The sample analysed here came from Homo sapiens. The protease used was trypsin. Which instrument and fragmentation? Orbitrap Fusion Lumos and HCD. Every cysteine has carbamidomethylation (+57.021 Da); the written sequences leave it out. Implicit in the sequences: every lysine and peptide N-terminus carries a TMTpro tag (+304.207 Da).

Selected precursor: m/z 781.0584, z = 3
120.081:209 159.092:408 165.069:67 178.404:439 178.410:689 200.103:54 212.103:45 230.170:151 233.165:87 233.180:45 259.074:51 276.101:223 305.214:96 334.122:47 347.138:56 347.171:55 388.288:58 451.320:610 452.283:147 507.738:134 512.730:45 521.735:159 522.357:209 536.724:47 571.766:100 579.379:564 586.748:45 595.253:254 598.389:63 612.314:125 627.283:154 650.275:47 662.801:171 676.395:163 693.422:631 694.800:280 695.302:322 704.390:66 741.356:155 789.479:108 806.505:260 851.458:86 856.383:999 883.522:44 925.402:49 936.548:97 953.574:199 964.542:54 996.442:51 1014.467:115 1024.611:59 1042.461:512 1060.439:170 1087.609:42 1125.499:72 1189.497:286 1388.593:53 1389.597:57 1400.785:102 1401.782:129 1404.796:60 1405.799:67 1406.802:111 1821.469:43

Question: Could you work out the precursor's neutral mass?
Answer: It is 2340.153 Da, since (m/z − 1.00728) × 3 gives that value.

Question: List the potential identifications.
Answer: FCEDWM[+15.9949]QAFLNGAK (near certain, 99%)

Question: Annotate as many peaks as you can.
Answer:
* 120.081 = immonium F
* 159.092 = immonium W
* 200.103 = internal-QA
* 276.101 = internal-M[+15.9949]Q
* 305.214 = intact tag
* 334.122 = internal-WM[+15.9949]
* 347.138 = internal-M[+15.9949]QA
* 347.171 = internal-QAF
* 451.320 = y1
* 452.283 = b1
* 522.357 = y2
* 579.379 = y3
* 612.314 = b2
* 676.395 = y4-NH3
* 693.422 = y4
* 741.356 = b3
* 789.479 = y5-NH3
* 806.505 = y5
* 856.383 = b4
* 936.548 = y6-NH3
* 953.574 = y6
* 1014.467 = a5
* 1024.611 = y7
* 1042.461 = b5
* 1125.499 = b6-CH4SO
* 1189.497 = b6
* 1388.593 = b8
* 1389.597 = b8 13C

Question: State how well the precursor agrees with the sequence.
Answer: Calculated m/z: 781.0582; error: +0.2 ppm.